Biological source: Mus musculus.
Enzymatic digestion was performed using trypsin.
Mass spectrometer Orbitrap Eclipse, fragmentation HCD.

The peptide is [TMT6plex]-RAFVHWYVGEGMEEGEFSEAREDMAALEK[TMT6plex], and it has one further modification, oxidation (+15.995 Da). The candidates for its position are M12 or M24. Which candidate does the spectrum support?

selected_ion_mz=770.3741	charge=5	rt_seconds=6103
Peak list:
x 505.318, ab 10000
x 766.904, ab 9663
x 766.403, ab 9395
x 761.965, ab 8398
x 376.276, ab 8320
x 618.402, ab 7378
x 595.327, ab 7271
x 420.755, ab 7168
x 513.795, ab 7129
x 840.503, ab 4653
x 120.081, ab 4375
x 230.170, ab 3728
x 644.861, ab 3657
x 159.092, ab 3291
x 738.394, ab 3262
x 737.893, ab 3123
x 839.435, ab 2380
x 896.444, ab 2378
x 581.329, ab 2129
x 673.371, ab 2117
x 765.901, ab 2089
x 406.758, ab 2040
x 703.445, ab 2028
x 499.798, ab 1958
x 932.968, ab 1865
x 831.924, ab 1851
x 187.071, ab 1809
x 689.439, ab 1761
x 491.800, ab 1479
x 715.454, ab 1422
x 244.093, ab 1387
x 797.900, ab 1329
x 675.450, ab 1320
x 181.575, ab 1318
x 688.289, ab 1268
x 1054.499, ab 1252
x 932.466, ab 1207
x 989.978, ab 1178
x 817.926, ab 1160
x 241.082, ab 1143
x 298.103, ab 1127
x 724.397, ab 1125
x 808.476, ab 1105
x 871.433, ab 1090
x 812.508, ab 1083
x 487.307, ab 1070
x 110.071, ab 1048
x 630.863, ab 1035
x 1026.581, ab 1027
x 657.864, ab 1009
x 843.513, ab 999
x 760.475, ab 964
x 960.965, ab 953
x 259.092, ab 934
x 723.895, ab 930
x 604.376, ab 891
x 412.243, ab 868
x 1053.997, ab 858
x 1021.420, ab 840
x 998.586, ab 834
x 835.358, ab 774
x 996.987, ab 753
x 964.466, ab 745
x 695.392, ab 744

The modification is assigned to M24: [TMT6plex]-RAFVHWYVGEGMEEGEFSEAREDM[Oxidation]AALEK[TMT6plex]. Putting the modification on M24 matches y12++ at 797.900, b12++ at 831.924 and b13++ at 896.444; putting it on M12 does not.

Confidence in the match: confident, 99%
What each peak is: imm(H) = 110.071 | imm(F) = 120.081 | imm(W) = 159.092 | int(GE) = 187.071 | tag ion = 230.170 | int(EE-H2O) = 241.082 | int(GEG) = 244.093 | int(EE) = 259.092 | y1+ = 376.276 | b5-NH3++ = 412.243 | b5++ = 420.755 | y2-H2O+ = 487.307 | y2+ = 505.318 | b6++ = 513.795 | b7++ = 595.327 | b3+ = 604.376 | y3+ = 618.402 | b8++ = 644.861 | b9++ = 673.371 | a4+ = 675.450 | y4+ = 689.439 | b4+ = 703.445 | b10++ = 737.893 | b10++ isotope = 738.394 | y5+ = 760.475 | y12-CH4SO++ = 765.901 | b11++ = 766.403 | b11++ isotope = 766.904 | y12++ = 797.900 | a5+ = 812.508 | b12++ = 831.924 | y13-CH4SO++ = 839.435 | b5+ = 840.503 | y6-CH4SO+ = 843.513 | y13++ = 871.433 | b13++ = 896.444 | y15-CH4SO++ = 932.466 | y15-CH4SO++ isotope = 932.968 | b14++ = 960.965 | y15++ = 964.466 | a6+ = 998.586 | b6+ = 1026.581 | b16++ = 1053.997 | b16++ isotope = 1054.499